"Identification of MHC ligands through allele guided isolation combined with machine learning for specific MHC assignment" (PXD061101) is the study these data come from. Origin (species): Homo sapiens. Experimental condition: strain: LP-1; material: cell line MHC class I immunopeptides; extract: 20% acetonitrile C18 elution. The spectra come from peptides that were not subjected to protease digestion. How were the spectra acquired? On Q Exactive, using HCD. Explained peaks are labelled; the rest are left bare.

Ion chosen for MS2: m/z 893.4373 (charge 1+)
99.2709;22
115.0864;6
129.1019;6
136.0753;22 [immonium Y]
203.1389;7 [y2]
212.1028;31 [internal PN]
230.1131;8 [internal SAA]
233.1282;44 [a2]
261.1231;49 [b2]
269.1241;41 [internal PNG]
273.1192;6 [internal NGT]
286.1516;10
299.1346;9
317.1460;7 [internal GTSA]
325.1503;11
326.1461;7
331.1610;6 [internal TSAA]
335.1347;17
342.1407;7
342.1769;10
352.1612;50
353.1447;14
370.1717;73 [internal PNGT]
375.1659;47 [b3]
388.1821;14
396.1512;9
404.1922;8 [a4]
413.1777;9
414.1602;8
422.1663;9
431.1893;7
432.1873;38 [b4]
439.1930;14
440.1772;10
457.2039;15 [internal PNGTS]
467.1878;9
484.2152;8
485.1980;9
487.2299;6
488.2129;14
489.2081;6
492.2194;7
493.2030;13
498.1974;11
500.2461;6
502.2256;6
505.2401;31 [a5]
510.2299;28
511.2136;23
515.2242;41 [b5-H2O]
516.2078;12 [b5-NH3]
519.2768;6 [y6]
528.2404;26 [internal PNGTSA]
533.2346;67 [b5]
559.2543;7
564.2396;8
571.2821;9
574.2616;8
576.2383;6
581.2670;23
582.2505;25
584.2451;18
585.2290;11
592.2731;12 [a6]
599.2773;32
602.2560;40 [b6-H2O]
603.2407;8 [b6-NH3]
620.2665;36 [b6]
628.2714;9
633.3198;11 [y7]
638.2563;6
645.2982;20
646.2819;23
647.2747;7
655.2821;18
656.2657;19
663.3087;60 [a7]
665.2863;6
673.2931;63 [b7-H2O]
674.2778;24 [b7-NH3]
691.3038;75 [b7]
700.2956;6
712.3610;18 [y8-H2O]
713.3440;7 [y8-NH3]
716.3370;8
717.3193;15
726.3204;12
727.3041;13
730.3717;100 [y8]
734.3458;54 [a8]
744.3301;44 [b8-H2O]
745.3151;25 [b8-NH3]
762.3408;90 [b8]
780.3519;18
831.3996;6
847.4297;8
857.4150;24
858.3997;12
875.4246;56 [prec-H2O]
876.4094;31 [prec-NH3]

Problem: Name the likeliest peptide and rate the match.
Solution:
1. YPNGTSAAL (99%)

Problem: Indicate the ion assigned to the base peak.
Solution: The identity of the m/z 730.3717 peak is y8: the last 8 residues (PNGTSAAL), charge 1+.

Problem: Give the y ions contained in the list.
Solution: y2, y6, y7 and y8.